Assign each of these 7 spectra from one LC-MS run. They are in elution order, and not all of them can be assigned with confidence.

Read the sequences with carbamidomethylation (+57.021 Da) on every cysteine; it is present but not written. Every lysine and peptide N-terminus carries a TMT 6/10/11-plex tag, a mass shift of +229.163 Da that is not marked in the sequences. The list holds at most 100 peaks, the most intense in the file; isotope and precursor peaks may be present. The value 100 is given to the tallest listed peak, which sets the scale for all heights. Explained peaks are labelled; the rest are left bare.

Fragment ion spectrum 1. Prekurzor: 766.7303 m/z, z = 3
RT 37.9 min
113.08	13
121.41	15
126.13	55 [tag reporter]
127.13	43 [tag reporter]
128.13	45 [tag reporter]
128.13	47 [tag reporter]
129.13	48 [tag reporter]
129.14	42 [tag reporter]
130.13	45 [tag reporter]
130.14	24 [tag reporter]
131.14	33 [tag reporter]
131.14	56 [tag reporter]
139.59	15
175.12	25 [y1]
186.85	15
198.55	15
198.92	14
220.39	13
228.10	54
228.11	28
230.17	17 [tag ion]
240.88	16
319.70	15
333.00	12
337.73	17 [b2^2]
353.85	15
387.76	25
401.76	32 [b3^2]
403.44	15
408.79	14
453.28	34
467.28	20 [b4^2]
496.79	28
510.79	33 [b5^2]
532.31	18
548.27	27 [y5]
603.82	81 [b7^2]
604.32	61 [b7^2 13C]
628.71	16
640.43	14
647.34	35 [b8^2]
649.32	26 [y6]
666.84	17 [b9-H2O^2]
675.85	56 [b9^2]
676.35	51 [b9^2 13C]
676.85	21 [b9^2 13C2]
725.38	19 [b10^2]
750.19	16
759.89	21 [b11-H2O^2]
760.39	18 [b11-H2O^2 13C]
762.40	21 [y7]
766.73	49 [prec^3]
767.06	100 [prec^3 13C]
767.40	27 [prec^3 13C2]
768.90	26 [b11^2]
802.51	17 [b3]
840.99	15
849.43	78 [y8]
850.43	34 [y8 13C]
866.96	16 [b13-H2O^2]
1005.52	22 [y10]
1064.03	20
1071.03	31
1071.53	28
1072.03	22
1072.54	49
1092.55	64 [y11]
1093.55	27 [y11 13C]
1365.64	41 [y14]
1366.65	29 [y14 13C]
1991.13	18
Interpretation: KSQMSADSGVSLTSASQR, 99%
Modifications: only the fixed ones | Formula: C88[13C]8H166N26[15N]2O34S | Mass error: -15.7 ppm | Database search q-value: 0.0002

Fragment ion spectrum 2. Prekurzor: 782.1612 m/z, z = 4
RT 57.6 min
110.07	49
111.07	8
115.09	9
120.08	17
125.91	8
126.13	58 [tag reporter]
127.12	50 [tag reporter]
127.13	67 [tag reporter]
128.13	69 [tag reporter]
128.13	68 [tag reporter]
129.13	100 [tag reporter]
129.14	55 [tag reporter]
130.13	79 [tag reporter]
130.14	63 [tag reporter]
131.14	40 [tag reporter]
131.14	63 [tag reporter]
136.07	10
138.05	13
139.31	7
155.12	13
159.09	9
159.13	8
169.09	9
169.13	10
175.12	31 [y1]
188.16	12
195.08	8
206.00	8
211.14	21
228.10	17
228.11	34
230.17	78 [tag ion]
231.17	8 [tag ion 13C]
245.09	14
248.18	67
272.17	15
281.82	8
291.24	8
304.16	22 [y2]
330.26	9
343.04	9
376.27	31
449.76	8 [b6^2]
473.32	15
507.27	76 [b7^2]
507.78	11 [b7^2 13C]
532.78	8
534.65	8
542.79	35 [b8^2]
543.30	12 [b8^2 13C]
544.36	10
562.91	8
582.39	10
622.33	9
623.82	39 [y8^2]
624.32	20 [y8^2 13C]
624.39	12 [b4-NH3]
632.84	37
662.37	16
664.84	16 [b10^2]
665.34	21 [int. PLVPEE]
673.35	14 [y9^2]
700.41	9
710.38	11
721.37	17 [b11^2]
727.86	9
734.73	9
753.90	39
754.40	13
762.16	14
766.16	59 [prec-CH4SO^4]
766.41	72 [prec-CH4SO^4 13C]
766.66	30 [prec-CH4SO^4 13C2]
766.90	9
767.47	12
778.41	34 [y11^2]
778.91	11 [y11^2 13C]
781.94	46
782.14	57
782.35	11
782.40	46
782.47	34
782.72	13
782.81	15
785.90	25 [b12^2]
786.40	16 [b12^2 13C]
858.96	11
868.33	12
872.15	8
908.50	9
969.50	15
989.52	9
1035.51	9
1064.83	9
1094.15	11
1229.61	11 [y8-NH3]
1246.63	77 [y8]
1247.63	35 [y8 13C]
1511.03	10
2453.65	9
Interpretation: LAARQEDAPM[+15.9949]IEPLVPEETKEER, 90%
Modifications: oxidation on M10 | Formula: C129[13C]8H227N33[15N]2O45S | Mass error: -10.3 ppm | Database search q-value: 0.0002

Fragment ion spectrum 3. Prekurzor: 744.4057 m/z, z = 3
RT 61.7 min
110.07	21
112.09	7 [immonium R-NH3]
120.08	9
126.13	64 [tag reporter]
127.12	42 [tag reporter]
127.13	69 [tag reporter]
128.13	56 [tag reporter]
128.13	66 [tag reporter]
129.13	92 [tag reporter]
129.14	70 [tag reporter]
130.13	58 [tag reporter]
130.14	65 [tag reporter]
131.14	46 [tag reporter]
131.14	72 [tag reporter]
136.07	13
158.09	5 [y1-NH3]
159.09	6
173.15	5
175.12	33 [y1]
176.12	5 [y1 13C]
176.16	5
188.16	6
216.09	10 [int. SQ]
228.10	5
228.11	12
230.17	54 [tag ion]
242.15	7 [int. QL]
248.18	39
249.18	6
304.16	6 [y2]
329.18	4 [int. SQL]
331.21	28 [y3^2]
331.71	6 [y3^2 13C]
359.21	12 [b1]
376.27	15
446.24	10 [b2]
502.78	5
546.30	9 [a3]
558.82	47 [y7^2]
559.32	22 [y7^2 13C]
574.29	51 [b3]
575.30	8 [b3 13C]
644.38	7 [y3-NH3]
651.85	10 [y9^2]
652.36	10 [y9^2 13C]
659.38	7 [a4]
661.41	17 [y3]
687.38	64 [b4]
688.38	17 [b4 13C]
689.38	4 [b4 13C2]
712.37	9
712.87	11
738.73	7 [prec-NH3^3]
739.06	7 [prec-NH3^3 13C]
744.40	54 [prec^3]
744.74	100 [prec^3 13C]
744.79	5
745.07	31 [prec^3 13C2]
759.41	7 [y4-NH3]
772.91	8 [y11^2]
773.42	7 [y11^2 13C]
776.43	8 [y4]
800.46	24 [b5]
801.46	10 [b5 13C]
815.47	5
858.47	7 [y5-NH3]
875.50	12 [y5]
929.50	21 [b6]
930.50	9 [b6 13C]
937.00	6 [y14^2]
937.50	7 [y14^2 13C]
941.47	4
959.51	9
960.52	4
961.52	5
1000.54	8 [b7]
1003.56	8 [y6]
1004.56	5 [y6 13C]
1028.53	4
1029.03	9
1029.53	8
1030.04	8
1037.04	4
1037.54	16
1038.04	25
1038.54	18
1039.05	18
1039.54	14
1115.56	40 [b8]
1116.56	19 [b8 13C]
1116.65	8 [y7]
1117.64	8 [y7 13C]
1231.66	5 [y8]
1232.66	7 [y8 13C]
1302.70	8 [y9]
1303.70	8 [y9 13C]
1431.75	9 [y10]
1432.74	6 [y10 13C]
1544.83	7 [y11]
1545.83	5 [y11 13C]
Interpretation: ESQLLEADLQVDKER, 99%
Modifications: only the fixed ones | Formula: C90[13C]8H165N23[15N]2O33 | Mass error: -11.6 ppm | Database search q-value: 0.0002

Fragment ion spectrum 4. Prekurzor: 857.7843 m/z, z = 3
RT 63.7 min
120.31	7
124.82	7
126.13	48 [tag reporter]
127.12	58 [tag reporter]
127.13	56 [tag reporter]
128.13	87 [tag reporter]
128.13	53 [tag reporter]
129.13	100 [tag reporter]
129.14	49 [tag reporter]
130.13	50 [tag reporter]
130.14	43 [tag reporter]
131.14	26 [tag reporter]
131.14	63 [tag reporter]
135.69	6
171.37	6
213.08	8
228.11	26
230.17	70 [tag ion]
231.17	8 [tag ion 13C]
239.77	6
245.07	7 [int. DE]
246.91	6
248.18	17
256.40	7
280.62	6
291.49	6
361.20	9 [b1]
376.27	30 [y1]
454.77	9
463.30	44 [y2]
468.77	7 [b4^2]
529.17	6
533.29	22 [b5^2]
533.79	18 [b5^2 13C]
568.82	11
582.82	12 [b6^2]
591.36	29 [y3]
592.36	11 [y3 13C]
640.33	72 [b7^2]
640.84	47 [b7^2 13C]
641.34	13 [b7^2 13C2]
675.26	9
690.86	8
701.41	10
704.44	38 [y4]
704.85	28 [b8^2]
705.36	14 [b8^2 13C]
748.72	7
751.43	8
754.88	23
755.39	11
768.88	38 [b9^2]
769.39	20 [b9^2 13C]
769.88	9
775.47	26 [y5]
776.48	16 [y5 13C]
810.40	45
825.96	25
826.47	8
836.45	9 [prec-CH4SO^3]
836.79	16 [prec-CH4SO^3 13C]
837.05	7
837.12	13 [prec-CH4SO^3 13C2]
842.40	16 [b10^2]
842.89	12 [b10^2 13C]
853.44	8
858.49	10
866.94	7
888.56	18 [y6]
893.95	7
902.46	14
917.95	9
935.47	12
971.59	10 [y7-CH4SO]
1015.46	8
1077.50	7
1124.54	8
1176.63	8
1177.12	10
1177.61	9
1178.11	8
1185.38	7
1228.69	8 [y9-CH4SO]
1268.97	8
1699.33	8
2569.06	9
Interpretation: MSMKEVDEQM[+15.9949]LAIQSK, 99%
Modifications: oxidation on M10 | Formula: C101[13C]12H194N23[15N]3O34S3 | Mass error: -16.2 ppm | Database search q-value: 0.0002

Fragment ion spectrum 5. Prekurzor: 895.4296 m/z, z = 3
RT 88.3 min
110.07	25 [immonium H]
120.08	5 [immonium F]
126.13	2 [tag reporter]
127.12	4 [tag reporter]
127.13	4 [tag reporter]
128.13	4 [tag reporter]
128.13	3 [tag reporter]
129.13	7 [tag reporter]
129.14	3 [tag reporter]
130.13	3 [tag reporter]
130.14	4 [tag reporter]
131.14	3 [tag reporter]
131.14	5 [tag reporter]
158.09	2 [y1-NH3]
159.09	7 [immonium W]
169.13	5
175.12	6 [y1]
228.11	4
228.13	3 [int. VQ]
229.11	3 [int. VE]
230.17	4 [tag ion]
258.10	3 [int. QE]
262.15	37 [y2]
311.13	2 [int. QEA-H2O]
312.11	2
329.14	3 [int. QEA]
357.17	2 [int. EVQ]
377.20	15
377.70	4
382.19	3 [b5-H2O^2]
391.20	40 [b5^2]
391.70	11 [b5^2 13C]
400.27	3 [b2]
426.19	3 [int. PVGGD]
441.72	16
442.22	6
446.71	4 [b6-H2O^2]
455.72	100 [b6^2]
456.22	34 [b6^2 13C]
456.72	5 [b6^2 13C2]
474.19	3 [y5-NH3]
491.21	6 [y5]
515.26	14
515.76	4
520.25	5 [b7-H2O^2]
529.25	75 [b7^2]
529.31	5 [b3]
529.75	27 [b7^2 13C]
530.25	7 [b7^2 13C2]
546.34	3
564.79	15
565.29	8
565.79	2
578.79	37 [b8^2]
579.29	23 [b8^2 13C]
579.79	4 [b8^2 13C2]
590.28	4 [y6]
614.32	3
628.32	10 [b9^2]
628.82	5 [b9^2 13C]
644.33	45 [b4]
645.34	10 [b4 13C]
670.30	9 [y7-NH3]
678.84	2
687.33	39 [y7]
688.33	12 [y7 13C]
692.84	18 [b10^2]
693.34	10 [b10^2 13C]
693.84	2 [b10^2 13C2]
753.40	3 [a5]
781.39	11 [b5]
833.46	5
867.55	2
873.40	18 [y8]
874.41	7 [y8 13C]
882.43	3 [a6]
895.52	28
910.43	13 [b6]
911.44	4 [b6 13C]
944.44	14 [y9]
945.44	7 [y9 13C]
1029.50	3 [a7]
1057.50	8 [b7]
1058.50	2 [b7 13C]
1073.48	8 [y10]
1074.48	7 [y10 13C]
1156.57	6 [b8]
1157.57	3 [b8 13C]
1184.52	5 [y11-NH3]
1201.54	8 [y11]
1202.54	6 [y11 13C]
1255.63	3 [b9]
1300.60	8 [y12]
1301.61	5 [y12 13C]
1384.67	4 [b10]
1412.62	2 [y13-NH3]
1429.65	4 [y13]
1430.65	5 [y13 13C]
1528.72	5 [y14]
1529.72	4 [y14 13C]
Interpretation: GLEDHEFVVEVQEAWPVGGDSR, 99%
Modifications: only the fixed ones | Formula: C116[13C]4H179N30[15N]O39 | Mass error: -15.3 ppm | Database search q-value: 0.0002

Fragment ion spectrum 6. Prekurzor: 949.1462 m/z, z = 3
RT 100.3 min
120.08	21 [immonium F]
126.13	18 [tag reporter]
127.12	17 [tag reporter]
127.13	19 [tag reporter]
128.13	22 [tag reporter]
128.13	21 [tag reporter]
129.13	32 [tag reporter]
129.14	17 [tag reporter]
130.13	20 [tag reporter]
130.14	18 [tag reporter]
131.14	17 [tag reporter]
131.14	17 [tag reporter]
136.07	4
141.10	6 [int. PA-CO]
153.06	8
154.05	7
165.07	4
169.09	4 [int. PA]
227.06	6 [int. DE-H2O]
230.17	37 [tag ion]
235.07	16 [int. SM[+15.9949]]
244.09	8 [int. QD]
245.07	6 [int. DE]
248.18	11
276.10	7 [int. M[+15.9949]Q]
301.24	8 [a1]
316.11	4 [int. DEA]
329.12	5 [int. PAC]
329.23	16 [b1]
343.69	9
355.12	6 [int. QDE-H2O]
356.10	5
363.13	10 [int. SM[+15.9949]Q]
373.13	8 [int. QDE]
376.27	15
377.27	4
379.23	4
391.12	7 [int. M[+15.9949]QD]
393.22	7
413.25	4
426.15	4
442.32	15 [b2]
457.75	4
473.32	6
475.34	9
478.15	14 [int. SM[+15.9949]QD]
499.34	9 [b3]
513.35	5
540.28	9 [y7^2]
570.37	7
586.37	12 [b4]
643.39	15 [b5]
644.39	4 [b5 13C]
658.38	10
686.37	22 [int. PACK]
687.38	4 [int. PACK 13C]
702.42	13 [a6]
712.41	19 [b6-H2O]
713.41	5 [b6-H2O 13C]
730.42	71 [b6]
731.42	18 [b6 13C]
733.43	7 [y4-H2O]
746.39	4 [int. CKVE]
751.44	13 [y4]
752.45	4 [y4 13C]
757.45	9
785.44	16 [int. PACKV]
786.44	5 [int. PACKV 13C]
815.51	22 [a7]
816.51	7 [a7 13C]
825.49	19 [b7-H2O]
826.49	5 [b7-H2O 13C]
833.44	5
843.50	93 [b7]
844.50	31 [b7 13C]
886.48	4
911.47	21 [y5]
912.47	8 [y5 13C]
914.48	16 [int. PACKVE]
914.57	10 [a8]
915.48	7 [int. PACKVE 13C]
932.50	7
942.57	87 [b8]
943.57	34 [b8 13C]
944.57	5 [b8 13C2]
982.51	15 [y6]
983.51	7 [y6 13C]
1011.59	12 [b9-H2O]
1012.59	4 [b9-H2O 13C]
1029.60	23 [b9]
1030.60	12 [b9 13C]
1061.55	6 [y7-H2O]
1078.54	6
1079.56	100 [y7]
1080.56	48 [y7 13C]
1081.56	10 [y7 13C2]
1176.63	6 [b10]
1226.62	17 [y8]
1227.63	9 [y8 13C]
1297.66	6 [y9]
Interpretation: VLGSGSLVSM[+15.9949]QDEAFPACKVEF, 99%
Modifications: oxidation on M10 | Formula: C120[13C]8H203N27[15N]2O39S2 | Mass error: -9.7 ppm | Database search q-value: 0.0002

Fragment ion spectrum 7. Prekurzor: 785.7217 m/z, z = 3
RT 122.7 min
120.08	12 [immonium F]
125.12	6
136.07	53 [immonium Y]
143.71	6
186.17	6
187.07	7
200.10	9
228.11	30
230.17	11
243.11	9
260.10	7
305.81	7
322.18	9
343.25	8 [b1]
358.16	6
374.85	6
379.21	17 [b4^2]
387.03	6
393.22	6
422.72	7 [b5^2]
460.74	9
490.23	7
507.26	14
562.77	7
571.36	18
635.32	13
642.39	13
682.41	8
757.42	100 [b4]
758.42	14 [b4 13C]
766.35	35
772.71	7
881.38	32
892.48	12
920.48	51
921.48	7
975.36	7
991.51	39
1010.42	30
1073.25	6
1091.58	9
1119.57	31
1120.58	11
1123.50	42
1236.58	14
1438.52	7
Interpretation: IYNHSYIYM[+15.9949]PAFSM[+15.9949]K, 60%; alternatively another sequence or form, 40%

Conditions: organism=Mus musculus. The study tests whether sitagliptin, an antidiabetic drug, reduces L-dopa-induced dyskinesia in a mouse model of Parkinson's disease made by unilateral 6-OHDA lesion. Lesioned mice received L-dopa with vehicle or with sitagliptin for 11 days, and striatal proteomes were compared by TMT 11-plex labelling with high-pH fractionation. The digesting enzyme was trypsin. Tandem mass spectra were obtained on Orbitrap Exploris 240 by means of HCD fragmentation.